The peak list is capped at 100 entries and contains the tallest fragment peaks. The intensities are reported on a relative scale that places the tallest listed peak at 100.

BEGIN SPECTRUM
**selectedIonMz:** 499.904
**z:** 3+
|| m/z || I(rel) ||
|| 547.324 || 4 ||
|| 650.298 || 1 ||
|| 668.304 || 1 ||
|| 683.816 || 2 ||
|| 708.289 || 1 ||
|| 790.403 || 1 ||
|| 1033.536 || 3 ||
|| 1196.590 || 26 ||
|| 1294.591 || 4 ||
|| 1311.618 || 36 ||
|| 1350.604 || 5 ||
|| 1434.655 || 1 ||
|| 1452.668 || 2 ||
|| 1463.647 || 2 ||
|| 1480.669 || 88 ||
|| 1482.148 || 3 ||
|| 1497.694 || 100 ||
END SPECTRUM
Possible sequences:
- WDYDKNEWK(hib)K (highly likely, 85%)
Modifications: hydroxyisobutyrylation on K9
Elemental formula: C70H96N16O21
Calculated monoisotopic mass: 1496.6936 Da
Cleavages seen: 5 of 9
Protein: Cytochrome c oxidase subunit 4 isoform 1, mitochondrial (Cox4i1, P19783)
Location: 160-169
Species: Mus musculus
Observed mass: 1496.690 Da
Order not shown by the fragments: D4-K5, N6-E7, W8-K10
Fragment ions: 547.324: y(3); 708.289: b(5); 790.403: y(5); 1033.536: y(7); 1196.590: y(8); 1294.591: y(9)-NH3; 1311.618: y(9); 1497.694: prec

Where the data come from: The biological source of the sample is Mus musculus. Recorded for this sample: material: kidney. Protease: trypsin. Source instrument: timsTOF Pro. Multiply charged fragments may be listed at their singly charged m/z, since the data were charge-deconvoluted.